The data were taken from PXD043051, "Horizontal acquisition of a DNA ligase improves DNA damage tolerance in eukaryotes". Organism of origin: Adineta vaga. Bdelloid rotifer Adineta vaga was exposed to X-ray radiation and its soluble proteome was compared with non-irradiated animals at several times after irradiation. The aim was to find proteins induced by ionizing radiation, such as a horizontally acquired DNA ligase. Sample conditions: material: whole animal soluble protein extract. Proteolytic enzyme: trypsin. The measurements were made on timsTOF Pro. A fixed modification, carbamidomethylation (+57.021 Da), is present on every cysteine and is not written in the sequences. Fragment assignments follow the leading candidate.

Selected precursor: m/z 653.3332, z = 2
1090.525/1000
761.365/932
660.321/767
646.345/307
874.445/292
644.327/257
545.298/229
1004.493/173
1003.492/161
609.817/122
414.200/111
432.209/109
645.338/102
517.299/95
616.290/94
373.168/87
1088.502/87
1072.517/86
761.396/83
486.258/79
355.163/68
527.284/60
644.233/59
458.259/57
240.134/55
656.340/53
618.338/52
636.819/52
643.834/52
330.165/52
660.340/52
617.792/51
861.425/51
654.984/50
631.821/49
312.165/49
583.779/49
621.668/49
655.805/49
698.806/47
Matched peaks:
660.321 y6
761.365 y7
874.445 y8
1003.492 y9
1090.525 y10
609.817 y11 2+
432.209 b4
545.298 b5
646.345 b6
1088.502 b10
1072.517 y10-H2O
414.200 b4-H2O
527.284 b5-H2O
517.299 a5
644.327 parent-H2O 2+
330.165 int(SEI)
458.259 int(KSEI)
1004.493 y9 isotope
Candidates, best first:
1) SKSEITPETDAK, 99%
Calculated mass: 1304.6460 Da
Precursor mass error: +4.5 ppm
Explained intensity: 79%
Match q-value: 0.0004